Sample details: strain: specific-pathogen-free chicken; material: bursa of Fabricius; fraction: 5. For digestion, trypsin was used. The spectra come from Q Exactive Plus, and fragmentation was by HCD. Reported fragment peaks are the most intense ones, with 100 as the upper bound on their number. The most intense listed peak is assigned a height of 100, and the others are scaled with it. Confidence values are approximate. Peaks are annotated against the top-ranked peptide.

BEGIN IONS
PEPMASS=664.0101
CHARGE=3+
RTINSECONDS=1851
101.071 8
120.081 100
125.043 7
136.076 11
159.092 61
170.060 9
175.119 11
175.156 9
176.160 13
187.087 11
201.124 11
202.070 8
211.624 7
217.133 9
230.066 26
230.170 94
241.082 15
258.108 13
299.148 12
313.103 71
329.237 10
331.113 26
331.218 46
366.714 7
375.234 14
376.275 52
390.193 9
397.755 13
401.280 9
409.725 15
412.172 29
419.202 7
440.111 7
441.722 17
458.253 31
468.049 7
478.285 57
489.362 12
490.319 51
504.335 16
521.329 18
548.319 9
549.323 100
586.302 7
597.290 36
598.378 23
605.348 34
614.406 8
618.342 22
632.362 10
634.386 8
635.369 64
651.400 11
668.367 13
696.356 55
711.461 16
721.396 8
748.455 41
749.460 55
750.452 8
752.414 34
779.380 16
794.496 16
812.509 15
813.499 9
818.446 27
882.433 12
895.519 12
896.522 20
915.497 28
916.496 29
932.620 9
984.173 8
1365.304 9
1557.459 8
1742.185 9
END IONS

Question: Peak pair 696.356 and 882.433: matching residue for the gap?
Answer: The interval measures 186.077 and matches tryptophan (W), residue mass 186.079.

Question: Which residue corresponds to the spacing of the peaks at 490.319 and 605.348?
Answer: Gap 115.029: aspartate (D), residue mass 115.027.

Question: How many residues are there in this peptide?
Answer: It contains 12 residues.

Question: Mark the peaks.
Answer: {"y1": 376.28, "y2": 490.32, "y3": 605.35, "y4": 752.41, "b3": 597.29, "b4": 696.36, "b5": 882.43, "b4-CH4SO": 632.36, "a4": 668.37, "immonium Q": 101.07, "immonium F": 120.08, "immonium Y": 136.08, "immonium W": 159.09, "whole tag": 230.17}

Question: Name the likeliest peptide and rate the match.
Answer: (+229.16)-GYM(+15.99)VWQEVFDNK(+229.16) - 99%

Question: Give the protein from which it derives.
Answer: Beta-hexosaminidase (HEXB, F1NTQ2), residues 401 to 412.

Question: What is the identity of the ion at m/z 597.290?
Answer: The ion observed at m/z 597.290 is b3. It represents the first 3 residues (GYM), charge 1+.

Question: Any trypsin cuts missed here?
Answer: Missed cleavages: none.